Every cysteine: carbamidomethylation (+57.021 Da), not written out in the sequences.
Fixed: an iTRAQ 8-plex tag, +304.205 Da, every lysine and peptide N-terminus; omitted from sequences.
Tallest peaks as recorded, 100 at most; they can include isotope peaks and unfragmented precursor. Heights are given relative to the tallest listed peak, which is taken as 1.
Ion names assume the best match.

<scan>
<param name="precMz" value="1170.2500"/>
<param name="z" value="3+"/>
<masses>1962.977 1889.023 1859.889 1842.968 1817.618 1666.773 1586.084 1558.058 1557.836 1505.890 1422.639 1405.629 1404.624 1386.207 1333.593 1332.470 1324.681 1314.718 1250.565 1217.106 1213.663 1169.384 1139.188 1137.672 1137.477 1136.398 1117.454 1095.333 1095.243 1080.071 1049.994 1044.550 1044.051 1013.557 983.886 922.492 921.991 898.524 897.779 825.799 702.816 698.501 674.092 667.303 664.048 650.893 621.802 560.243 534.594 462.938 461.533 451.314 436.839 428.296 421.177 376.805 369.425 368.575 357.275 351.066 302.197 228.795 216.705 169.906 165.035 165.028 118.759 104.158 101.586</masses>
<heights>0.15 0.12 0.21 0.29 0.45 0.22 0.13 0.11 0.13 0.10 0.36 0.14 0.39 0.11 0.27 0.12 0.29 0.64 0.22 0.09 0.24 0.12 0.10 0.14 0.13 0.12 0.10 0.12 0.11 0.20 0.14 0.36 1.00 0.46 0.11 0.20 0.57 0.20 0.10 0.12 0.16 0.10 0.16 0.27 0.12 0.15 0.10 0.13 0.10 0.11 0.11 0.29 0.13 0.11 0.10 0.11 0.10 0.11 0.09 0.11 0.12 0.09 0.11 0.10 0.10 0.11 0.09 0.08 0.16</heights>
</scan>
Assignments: -
Best hit: unidentified

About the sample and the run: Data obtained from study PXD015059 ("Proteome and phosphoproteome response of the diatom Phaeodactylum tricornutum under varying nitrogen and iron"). Source species: Phaeodactylum tricornutum. Instrument = LTQ Orbitrap Velos.